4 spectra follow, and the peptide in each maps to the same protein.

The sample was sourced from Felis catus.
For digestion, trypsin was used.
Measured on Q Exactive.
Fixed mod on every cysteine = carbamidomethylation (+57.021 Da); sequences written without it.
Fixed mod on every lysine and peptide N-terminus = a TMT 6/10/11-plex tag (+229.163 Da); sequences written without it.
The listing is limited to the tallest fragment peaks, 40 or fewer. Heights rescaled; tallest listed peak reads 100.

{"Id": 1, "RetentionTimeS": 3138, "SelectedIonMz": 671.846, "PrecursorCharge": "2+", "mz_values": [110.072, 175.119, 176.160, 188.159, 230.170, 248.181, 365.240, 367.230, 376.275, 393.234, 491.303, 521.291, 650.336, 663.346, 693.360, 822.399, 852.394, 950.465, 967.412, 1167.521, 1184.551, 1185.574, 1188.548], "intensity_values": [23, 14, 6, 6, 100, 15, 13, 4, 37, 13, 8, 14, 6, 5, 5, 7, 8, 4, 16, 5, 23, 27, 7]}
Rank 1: YQESDDK (almost certain)
Ion assignments:
230.17 intact tag
365.24 a(1)
376.28 y(1)
393.23 b(1)
491.30 y(2)
521.29 b(2)
650.34 b(3)
693.36 y(4)
822.40 y(5)
852.39 b(5)
950.47 y(6)
967.41 b(6)

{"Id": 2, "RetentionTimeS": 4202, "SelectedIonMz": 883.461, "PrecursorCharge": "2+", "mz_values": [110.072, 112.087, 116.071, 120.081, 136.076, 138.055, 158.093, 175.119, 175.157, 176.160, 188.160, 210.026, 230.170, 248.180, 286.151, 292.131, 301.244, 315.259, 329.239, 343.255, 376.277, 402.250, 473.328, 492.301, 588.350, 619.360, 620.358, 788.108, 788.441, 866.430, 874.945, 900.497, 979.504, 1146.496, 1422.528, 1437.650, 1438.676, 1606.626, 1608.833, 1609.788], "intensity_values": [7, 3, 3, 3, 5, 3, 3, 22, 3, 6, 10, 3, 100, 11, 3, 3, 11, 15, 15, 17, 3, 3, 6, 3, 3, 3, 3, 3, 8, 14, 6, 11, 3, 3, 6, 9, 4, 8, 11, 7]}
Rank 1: VYQMDIQQEVQR (almost certain)
Ion assignments:
112.09 immonium R-NH3
136.08 immonium Y
158.09 y(1)-NH3
175.12 y(1)
230.17 intact tag
286.15 y(2)-NH3
301.24 a(1)
329.24 b(1)
402.25 y(3)
492.30 b(2)
620.36 b(3)
866.43 b(5)
874.95 prec-NH3^2
900.50 y(7)
979.50 b(6)

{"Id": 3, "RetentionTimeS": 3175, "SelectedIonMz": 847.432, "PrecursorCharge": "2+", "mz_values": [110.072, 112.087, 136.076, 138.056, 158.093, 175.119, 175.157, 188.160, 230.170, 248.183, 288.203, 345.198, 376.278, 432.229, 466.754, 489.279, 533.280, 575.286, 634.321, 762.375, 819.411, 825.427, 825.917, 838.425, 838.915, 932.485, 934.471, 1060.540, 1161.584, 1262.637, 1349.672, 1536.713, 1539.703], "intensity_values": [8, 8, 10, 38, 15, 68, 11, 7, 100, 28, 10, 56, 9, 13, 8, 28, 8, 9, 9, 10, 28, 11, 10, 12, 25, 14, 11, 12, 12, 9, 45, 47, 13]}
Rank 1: DSTTGQLSGESNLR (almost certain)
Ion assignments:
112.09 immonium R-NH3
158.09 y(1)-NH3
175.12 y(1)
230.17 intact tag
288.20 y(2)
345.20 b(1)
432.23 b(2)
489.28 y(4)
533.28 b(3)
634.32 b(4)
762.38 y(7)
819.41 b(6)
838.43 prec-H2O^2
838.92 prec-NH3^2
932.49 b(7)
1060.54 y(10)
1161.58 y(11)
1262.64 y(12)
1349.67 y(13)

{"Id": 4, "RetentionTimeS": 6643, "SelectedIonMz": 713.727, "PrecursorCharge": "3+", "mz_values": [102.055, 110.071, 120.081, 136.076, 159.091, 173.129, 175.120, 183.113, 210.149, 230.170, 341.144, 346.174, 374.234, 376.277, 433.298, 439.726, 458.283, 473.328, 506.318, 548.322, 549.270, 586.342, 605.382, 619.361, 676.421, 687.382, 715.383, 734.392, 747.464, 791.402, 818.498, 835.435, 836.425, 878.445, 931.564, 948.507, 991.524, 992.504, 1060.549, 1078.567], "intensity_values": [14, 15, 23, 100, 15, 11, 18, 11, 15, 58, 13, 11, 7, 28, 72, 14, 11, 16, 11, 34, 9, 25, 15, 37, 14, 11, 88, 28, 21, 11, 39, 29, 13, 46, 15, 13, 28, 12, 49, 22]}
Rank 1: DIQEYLSILTDADGK (almost certain)
Ion assignments:
102.06 immonium E
136.08 immonium Y
230.17 intact tag
376.28 y(1)
433.30 y(2)
458.28 b(2)
548.32 y(3)
586.34 b(3)
619.36 y(4)
715.38 b(4)
734.39 y(5)
835.44 y(6)
878.45 b(5)
948.51 y(7)
991.52 b(6)
1060.55 b(7)-H2O
1078.57 b(7)

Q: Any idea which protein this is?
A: Vitellogenin domain-containing protein (APOB, A0ABI7X5H2).